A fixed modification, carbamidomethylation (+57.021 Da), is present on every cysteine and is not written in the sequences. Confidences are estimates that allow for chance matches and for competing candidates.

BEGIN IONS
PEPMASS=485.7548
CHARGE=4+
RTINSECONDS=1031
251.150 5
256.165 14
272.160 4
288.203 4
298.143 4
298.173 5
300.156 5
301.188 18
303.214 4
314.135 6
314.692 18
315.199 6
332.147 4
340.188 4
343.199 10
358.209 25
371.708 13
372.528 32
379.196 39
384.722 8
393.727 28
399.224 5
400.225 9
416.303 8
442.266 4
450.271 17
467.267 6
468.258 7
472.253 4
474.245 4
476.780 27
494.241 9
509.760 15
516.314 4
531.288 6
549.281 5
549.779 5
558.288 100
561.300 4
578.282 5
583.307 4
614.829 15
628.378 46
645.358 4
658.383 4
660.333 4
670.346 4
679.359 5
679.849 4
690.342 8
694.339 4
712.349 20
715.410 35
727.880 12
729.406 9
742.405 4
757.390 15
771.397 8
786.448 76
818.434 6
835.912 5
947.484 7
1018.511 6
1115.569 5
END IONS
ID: VGLESPELPAEKEEREK
ID confidence: near certain
Mods: none
Formula: C83H138N22O31
Precursor mass error: +0.1 ppm
Matched intensity: 36%
Backbone bonds with an ion: 11 of 16
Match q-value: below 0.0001
Source protein: Carbamoyl phosphate synthase large chain (carB, Q1D6Y8)
Measured neutral mass: 1938.990 Da
Fragment annotation:
GLE internal	300.156
ESP internal	314.135
PEL internal	340.188
y9 3+	372.528
b4	399.224
y7 2+	474.245
y8 2+	509.760
y9-H2O 2+	549.281
y9-NH3 2+	549.779
y9 2+	558.288
y4	561.300
b6	583.307
y10 2+	614.829
y11-H2O 2+	670.346
y11 2+	679.359
y5	690.342
b7-H2O	694.339
b7	712.349
y12 2+	727.880
y13 2+	771.397
y6	818.434
y14 2+	835.912
y7	947.484
y8	1018.511
y9	1115.569

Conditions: Organism: Myxococcus xanthus DK 1622. Experimental condition: strain: DK1622 background; material: cells. Digest: trypsin. Setup: Orbitrap Exploris 480, HCD.